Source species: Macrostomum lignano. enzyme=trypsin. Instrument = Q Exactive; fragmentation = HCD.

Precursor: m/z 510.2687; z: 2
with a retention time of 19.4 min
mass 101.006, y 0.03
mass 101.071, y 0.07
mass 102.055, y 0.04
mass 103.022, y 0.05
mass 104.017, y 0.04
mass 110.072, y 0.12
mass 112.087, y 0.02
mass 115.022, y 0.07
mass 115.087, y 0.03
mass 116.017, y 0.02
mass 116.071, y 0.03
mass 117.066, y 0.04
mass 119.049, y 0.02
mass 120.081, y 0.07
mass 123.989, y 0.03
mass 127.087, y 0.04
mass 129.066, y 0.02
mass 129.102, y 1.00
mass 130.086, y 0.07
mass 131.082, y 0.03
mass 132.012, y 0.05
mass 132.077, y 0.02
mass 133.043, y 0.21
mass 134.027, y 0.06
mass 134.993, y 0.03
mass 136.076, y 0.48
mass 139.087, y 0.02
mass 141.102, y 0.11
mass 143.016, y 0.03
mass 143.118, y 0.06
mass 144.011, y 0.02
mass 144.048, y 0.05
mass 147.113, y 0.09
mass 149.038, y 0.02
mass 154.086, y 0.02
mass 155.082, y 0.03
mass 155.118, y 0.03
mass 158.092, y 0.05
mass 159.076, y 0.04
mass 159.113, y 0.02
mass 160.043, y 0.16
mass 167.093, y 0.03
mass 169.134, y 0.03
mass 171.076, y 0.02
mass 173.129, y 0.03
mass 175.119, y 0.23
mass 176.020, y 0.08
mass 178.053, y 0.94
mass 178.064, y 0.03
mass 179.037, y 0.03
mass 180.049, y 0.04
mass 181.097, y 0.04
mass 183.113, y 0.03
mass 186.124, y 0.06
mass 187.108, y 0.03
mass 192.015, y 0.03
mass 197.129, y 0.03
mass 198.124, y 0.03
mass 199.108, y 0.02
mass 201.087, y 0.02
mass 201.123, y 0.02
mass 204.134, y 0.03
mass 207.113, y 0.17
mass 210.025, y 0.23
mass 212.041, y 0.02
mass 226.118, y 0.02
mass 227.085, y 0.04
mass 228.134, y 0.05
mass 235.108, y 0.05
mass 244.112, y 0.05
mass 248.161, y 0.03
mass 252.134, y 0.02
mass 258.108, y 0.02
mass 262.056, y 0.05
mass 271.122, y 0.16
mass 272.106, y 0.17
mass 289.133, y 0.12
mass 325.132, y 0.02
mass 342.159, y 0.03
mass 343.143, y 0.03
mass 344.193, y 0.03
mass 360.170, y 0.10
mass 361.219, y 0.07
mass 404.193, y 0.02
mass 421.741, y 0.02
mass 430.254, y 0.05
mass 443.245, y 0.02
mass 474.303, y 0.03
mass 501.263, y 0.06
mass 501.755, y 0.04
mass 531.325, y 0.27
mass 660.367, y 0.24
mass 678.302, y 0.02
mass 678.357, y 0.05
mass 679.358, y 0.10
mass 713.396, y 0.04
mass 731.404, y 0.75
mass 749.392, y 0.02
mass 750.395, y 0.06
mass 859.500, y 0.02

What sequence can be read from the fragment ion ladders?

Taking the precursor at m/z 510.2687 with its charge of 2+, we get a neutral mass of 1018.523 Da.

Starting from water plus a proton (19.018), the y series reads from the C-terminus:
y1 175.119: +156.101 = R
y3 361.219: +186.100 = a gap consistent with S + V
y4 474.303: +113.084 = L/I
y5 531.325: +57.022 = G
y6 660.367: +129.042 = E
y7 731.404: +71.037 = A
y8 859.500: +128.096 = K
Taking the last y ion from MH+ leaves 160.03 = C(+57.02)

b fragments, read from the N-terminus, starting with one proton (1.007):
b2 289.133: +288.126 = a gap consistent with C(+57.02) + K
b3 360.170: +71.037 = A

Partial sequence: C(cam)KAEGL(186.100 Da)R. Read L as L or I.

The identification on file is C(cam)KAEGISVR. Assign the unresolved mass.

SV weighs 186.100, for the gap of 186.100.
Whole peptide: calculated 1018.523 Da, measured 1018.523.

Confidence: 0.99
Assigned peaks: 102.06 -> imm(E); 112.09 -> imm(R-NH3); 133.04 -> a1; 158.09 -> y1-NH3; 175.12 -> y1; 258.11 -> internal-AEG; 271.12 -> b2-H2O; 272.11 -> b2-NH3; 289.13 -> b2; 342.16 -> b3-H2O; 343.14 -> b3-NH3; 344.19 -> y3-NH3; 360.17 -> b3; 361.22 -> y3; 421.74 -> y8-NH3++; 430.25 -> y8++; 474.30 -> y4; 501.26 -> precursor-H2O++; 501.76 -> precursor-NH3++; 531.33 -> y5; 660.37 -> y6; 713.40 -> y7-H2O; 731.40 -> y7; 859.50 -> y8